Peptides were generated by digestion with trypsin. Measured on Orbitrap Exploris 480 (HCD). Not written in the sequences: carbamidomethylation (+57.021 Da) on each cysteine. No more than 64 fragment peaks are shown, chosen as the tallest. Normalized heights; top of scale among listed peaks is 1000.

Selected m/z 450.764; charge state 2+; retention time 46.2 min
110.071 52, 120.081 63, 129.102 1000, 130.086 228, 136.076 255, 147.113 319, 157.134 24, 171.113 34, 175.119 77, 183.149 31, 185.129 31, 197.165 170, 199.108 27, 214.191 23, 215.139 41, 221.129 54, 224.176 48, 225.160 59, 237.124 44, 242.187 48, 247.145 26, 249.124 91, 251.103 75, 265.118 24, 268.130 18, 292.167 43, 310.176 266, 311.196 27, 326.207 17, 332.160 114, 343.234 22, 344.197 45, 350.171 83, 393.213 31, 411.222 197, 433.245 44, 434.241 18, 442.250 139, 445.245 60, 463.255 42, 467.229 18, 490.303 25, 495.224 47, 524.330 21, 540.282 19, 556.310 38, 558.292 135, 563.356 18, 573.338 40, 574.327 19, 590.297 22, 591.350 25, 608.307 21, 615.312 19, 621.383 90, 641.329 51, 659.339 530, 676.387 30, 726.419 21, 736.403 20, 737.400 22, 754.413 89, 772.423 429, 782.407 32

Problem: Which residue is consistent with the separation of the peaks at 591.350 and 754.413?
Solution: Gap of 163.063 observed, consistent with residue mass 163.063 for tyrosine (Y).

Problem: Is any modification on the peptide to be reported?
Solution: The answer is no.

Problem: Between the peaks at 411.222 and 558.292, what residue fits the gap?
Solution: The observed gap, 147.070, agrees with the residue mass of phenylalanine (F), 147.068.

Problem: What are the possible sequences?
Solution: KLTFTYK (99%)

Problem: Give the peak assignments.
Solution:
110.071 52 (?), 120.081 63 (imm F), 129.102 1000 (y1-H2O), 130.086 228 (y1-NH3), 136.076 255 (imm Y), 147.113 319 (y1), 157.134 24 (?), 171.113 34 (?), 175.119 77 (?), 183.149 31 (?), 185.129 31 (?), 197.165 170 (?), 199.108 27 (?), 214.191 23 (a2), 215.139 41 (internal LT), 221.129 54 (internal TF-CO), 224.176 48 (b2-H2O), 225.160 59 (b2-NH3), 237.124 44 (internal TY-CO), 242.187 48 (b2), 247.145 26 (?), 249.124 91 (internal TF), 251.103 75 (?), 265.118 24 (internal TY), 268.130 18 (?), 292.167 43 (y2-H2O), 310.176 266 (y2), 311.196 27 (?), 326.207 17 (b3-NH3), 332.160 114 (internal TFT-H2O), 343.234 22 (b3), 344.197 45 (?), 350.171 83 (internal TFT), 393.213 31 (y3-H2O), 411.222 197 (y3), 433.245 44 (?), 434.241 18 (?), 442.250 139 (prec-NH3^2), 445.245 60 (?), 463.255 42 (internal LTFT), 467.229 18 (?), 490.303 25 (b4), 495.224 47 (?), 524.330 21 (?), 540.282 19 (y4-H2O), 556.310 38 (?), 558.292 135 (y4), 563.356 18 (a5), 573.338 40 (b5-H2O), 574.327 19 (b5-NH3), 590.297 22 (?), 591.350 25 (b5), 608.307 21 (?), 615.312 19 (?), 621.383 90 (?), 641.329 51 (y5-H2O), 659.339 530 (y5), 676.387 30 (?), 726.419 21 (a6), 736.403 20 (b6-H2O), 737.400 22 (?), 754.413 89 (b6), 772.423 429 (y6), 782.407 32 (?)

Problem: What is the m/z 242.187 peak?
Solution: The peak at m/z 242.187 is b2: the first 2 residues (KL), charge 1+.